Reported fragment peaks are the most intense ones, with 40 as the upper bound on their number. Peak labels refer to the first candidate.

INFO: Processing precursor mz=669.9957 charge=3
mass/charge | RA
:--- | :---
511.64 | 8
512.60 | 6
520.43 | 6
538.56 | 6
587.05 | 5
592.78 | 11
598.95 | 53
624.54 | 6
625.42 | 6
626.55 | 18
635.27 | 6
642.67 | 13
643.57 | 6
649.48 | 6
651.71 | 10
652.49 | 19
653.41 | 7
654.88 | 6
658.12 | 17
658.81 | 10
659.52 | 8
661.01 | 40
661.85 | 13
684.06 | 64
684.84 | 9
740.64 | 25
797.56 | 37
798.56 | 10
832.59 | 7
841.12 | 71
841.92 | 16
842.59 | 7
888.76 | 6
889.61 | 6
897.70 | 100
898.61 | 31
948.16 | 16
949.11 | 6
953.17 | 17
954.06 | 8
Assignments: 511.64 (y(9)(2+)), 626.55 (y(11)(2+) +QT), 684.06 (y(12)(2+) +D), 740.64 (y(13)(2+) +I), 797.56 (y(14)(2+) +N), 841.12 (y(15)(2+) +S), 897.70 (y(16)(2+) +L), 598.95 (y(16)(3+)), 948.16 (y(17)(2+) +T), 592.78 (b(11)-18(2+) or y(16)-18(3+))
First choice: LTLSNIDQTSERGDGM(ox)VR (confidence 0.99)
Elemental formula: C80H138N26O32S | Calculated monoisotopic mass: 2006.9691 Da | Precursor error: -1.9 ppm | Explained intensity: 56% | Bond coverage: 8 of 17 | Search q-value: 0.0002 | Neutral mass: 2006.965 Da

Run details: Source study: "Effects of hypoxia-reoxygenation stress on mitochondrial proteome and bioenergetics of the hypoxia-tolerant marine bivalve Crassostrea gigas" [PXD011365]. Sampled organism(s): Magallana gigas. Sample details: material: gill mitochondria; extract: phosphoprotein-enriched mitochondrial proteins. Digested with trypsin. Fragment masses are of low resolution, good to about 0.5 m/z.